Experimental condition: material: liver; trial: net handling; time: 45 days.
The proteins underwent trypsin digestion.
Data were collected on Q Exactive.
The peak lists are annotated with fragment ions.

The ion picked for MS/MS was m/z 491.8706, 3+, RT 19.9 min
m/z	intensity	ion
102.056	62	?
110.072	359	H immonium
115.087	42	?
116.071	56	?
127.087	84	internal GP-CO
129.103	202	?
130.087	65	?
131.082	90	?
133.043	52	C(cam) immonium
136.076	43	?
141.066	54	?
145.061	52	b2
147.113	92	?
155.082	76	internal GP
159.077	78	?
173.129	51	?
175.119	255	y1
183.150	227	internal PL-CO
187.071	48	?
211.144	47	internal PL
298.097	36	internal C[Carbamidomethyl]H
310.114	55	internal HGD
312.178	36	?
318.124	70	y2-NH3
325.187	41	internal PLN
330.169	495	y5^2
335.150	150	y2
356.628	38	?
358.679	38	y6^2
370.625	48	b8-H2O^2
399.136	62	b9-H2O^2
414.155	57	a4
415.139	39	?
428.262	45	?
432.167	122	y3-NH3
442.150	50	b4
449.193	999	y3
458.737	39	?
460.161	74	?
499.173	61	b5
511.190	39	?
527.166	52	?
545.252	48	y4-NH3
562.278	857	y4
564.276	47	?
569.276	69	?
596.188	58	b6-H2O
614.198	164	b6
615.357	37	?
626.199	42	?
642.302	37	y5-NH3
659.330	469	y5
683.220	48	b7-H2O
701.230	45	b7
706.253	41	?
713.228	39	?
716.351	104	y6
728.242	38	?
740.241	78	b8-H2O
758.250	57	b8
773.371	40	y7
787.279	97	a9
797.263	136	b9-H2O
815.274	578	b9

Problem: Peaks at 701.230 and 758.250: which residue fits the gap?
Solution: The gap comes to 57.020. The residue that fits is glycine (G), residue mass 57.021.

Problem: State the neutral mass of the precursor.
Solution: 1472.590 Da, found by subtracting 1.00728 from the m/z and multiplying the difference by 3.

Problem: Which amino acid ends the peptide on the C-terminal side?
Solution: R = arginine.

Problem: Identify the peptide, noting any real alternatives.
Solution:
#1 SGC[Carbamidomethyl]HGDSGGPLNC[Carbamidomethyl]R | very strong

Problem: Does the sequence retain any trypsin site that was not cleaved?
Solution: Zero.